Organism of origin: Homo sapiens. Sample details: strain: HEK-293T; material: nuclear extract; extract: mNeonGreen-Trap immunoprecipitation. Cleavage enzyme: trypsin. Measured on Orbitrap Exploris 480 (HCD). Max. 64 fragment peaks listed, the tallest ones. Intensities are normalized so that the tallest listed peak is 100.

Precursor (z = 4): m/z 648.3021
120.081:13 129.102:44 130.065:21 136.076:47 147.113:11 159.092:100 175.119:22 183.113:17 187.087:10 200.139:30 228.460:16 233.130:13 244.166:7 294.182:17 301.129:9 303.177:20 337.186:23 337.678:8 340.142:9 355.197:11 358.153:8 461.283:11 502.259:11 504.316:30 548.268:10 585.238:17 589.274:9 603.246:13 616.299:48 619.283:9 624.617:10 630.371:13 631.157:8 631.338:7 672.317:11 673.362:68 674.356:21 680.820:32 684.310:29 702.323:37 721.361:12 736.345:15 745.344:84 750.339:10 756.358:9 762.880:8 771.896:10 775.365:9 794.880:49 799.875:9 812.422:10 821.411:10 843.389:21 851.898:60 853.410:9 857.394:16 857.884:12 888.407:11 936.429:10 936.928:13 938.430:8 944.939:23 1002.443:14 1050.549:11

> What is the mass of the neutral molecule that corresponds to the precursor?
From (m/z − 1.00728) × 4 we get 2589.179 Da.

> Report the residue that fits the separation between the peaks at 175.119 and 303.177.
The gap equals 128.058 and corresponds to glutamine (Q), which has a residue mass of 128.059.

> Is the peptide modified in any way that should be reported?
No modification to report.

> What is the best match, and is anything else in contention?
  GYHGSTVWNVEEHRYGASQEQR (99%)

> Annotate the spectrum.
y1 at 175.12, y2 at 303.18, y7 at 775.37, y8 at 938.43, y10++ at 616.30, y11++ at 680.82, y12++ at 745.34, y13++ at 794.88, y14++ at 851.90, y15++ at 944.94, b3 at 358.15, b6 at 603.25, b7 at 702.32, b8 at 888.41, b9 at 1002.44, b16++ at 936.93, y11-NH3++ at 672.32, y12-H2O++ at 736.35, y14-NH3++ at 843.39, y15-NH3++ at 936.43, b3-H2O at 340.14, b6-H2O at 585.24, b7-H2O at 684.31, internal-YH at 301.13, immonium Y at 136.08, immonium W at 159.09

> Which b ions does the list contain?
b3, b6, b7, b8, b9 and b16.

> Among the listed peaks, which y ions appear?
y1, y2, y7, y8, y10, y11, y12, y13, y14 and y15.